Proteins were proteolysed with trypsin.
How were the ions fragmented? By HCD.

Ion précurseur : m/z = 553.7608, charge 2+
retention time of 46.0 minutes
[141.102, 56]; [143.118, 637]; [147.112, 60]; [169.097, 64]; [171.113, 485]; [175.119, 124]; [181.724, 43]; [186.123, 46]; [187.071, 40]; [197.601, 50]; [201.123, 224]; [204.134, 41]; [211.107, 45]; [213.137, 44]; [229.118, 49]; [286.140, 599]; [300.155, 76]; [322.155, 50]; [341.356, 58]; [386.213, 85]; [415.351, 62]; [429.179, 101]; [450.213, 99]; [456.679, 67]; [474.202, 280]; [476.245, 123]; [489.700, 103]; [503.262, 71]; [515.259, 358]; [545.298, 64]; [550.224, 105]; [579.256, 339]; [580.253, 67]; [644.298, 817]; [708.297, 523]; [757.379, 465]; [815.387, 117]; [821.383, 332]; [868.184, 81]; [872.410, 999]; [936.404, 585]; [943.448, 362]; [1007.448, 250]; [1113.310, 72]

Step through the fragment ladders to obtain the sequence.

Neutral precursor mass: 1105.507 Da, from m/z 553.7608 at charge 2+.

The y series is read from the C-terminus and starts from water plus a proton (19.018):
y1 175.119: +156.101 = R
y2 322.155: +147.036 = M(+15.99)
y3 450.213: +128.058 = Q
y4 579.256: +129.043 = E
y5 708.297: +129.041 = E
y6 821.383: +113.086 = L/I
y7 936.404: +115.021 = D
y8 1007.448: +71.044 = A
From the final y ion to the whole peptide (MH+): 99.07 = V

Reading the b ions from the N-terminus, with a proton (1.007) as the start:
b2 171.113: +170.106 = possibly A + V, or G + L/I (order not shown)
b3 286.140: +115.027 = D

The peptide matched here is VADLEEQM(ox)R; its mass is calculated as 1105.507 Da. Caveat: nothing in these steps tells L from I.

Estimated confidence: 99%
Assigned peaks: 143.118: a2; 171.113: b2; 175.119: y1; 187.071: AD internal; 201.123: DL-CO internal; 229.118: DL internal; 286.140: b3; 300.155: ADL internal; 322.155: y2; 386.213: y3-CH4SO; 450.213: y3; 515.259: y4-CH4SO; 579.256: y4; 644.298: y5-CH4SO; 708.297: y5; 757.379: y6-CH4SO; 821.383: y6; 872.410: y7-CH4SO; 936.404: y7; 943.448: y8-CH4SO; 1007.448: y8